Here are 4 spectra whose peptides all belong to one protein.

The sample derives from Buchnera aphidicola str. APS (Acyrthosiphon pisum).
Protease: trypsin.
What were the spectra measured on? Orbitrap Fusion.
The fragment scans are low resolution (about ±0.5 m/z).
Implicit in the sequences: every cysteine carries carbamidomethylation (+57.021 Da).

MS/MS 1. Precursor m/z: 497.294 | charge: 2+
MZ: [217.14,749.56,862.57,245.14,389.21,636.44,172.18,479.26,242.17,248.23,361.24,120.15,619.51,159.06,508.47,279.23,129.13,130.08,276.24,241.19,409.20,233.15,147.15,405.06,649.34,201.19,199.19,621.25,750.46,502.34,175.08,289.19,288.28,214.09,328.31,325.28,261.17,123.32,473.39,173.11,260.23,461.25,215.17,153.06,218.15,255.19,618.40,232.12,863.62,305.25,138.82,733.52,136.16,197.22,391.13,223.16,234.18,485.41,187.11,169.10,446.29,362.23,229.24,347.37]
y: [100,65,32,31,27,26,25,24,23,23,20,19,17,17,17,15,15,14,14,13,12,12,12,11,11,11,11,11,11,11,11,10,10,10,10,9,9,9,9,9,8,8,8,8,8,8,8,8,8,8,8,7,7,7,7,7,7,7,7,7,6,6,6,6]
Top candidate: MLIQFLTK
Certainty: secure
Peak identities:
120.15,F immonium
129.13,y1-H2O
147.15,y1
217.14,a2
245.14,b2
248.23,y2
361.24,y3
362.23,y3 isotope
508.47,y4
618.40,y5-H2O
636.44,y5
749.56,y6
750.46,y6 isotope
862.57,y7
863.62,y7 isotope

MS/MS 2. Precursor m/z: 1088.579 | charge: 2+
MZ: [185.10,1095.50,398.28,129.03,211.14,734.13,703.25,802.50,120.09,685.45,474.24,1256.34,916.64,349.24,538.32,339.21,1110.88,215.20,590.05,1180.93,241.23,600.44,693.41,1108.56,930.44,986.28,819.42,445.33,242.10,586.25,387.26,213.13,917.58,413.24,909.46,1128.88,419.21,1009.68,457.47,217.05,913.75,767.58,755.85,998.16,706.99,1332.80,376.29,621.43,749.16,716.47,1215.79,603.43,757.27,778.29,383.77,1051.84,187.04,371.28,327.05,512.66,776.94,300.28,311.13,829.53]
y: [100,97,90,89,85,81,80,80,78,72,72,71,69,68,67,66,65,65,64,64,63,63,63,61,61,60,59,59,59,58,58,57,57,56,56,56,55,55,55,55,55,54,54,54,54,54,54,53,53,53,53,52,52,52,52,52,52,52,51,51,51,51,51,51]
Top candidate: KLNYALVDEVDSILIDEAR
Certainty: secure
Peak identities:
603.43,y5
703.25,b6
716.47,y6
802.50,b7
829.53,y7 or y15++
916.64,y8

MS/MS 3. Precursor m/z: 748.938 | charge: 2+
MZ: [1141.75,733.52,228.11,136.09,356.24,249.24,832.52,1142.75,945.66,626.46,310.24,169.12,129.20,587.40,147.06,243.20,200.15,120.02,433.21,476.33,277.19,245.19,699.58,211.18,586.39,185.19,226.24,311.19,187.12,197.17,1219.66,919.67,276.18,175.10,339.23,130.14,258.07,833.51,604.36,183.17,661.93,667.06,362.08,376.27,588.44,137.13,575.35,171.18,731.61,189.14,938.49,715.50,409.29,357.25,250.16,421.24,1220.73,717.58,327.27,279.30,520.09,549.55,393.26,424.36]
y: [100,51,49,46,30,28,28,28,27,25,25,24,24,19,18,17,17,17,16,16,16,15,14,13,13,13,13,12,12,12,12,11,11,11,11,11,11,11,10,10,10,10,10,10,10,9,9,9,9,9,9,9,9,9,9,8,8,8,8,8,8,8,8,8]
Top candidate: LNQPVLVGTVSIEK
Certainty: secure
Peak identities:
129.20,y1-H2O
147.06,y1
200.15,a2
211.18,b2-NH3
228.11,b2
276.18,y2
339.23,b3-NH3
356.24,b3
357.25,b3 isotope
476.33,y4
575.35,y5
733.52,y7
832.52,y8
833.51,y8 isotope
945.66,y9
1141.75,y11
1142.75,y11 isotope

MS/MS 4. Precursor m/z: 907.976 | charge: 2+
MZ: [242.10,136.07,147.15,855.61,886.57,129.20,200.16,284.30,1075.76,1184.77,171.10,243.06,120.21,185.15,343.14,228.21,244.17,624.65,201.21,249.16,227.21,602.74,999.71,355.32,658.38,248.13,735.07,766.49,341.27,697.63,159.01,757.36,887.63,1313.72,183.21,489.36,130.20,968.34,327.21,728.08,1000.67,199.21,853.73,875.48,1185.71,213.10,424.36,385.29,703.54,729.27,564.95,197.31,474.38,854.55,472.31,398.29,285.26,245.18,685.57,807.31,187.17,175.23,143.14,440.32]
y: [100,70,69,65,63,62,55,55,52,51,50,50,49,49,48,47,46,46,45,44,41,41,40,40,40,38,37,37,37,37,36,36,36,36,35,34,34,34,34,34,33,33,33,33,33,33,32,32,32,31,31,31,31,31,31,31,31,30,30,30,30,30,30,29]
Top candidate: LGLAFNEAIEHSWVTK
Certainty: secure
Peak identities:
120.21,F immonium
129.20,y1-H2O
143.14,a2
147.15,y1
171.10,b2
248.13,y2
284.30,b3
355.32,b4
757.36,y6
766.49,y13++
886.57,y7
887.63,y7 isotope
999.71,y8
1313.72,y11

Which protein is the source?
Protein translocase subunit SecA (secA, P57297).

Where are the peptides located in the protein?
MLIQFLTK (1-8), KLNYALVDEVDSILIDEAR (202-220), LNQPVLVGTVSIEK (448-461), LGLAFNEAIEHSWVTK (610-625).

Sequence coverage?
They cover 7% of the protein, 57 of its 875 residues.